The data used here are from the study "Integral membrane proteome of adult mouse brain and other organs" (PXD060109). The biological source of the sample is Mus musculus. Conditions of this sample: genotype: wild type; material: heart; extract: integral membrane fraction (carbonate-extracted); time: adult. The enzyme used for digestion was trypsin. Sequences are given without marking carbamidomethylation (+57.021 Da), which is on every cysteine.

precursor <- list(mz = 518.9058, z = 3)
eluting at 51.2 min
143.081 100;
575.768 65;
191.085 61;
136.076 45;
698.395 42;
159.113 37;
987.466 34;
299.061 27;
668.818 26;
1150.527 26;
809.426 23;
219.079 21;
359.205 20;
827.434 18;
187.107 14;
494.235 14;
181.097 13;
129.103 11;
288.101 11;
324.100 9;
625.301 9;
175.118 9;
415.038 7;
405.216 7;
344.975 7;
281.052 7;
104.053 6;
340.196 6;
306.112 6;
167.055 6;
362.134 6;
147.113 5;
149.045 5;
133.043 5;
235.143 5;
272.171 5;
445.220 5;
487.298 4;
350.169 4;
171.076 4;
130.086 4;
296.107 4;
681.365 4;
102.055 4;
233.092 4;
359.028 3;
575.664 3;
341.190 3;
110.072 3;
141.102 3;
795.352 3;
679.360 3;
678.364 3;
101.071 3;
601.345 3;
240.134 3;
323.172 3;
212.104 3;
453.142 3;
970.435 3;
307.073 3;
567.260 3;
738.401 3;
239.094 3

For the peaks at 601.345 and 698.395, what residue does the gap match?
Here the gap is 97.050, a match for proline (P) with its residue mass of 97.053.

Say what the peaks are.
mz,ion
175.118,y1 +R
359.205,y3 +PS
487.298,y4 +K
601.345,y5 +N
698.395,y6 +P
827.434,y7 +T(fo)
987.466,y8 +C
494.235,y8 2+
1150.527,y9 +Y
575.768,y9 2+
625.301,y10 2+ +V
668.818,y11 2+ +S
219.079,b2 +SM
306.112,b3 +S
341.190,y3-H2O
235.143,y4-H2O 2+
681.365,y6-NH3
809.426,y7-H2O
405.216,y7-H2O 2+
970.435,y8-NH3
567.260,y9-NH3 2+
288.101,b3-H2O
191.085,a2
159.113,internal SV-CO
187.107,internal SV
212.104,internal PN
296.107,internal YC-CO
324.100,internal YC
340.196,internal PNK
350.169,internal SVY
453.142,internal YCT(fo)
104.053,imm. M
133.043,imm. C(cam)
136.076,imm. Y

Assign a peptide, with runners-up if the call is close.
SMSVYCT(fo)PNKPSR
Confidence in the match: probable

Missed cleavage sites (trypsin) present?
There are none.

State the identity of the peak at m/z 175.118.
For m/z 175.118, the assignment is y1: the last residue (R), charge 1+.

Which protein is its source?
Sarcoplasmic/endoplasmic reticulum calcium ATPase 2 (Atp2a2, O55143), residues 493 to 505.